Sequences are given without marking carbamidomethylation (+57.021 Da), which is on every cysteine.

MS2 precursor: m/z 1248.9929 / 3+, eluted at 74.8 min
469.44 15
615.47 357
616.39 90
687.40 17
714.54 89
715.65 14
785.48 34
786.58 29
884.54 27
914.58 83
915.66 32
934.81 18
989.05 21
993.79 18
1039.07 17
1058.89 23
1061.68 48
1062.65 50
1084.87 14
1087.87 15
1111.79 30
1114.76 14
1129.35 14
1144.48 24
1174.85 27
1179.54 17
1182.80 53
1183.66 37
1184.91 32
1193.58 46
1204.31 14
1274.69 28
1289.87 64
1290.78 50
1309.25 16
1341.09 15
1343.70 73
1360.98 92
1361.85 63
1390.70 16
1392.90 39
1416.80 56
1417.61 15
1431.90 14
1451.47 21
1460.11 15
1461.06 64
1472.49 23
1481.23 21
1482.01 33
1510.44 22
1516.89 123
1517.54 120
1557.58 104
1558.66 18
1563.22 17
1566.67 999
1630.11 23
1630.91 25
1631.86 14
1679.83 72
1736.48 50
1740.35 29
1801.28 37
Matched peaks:
y5 615.47
y5 isotope 616.39
y6 714.54
y6 isotope 715.65
y7 785.48
y8 914.58
y8 isotope 915.66
b19 2+ 1058.89
y9 1061.68
b10 1111.79
y10 1174.85
b11 1182.80
b11 isotope 1183.66
y11 1289.87
y11 isotope 1290.78
y12-NH3 1343.70
y12 1360.98
y12 isotope 1361.85
b13 1392.90
y15 1630.11
Possible identities:
* VIVAINKDEEAPIFQVADYGLVADLFEAVPELEK - 90%
Modified residues: none
Calculated monoisotopic mass: 3743.9550 Da
Error: +0.5 ppm
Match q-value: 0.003
Precursor neutral mass: 3743.957 Da

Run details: The proteins had been digested by trypsin. The fragment scans are low resolution (about ±0.5 m/z).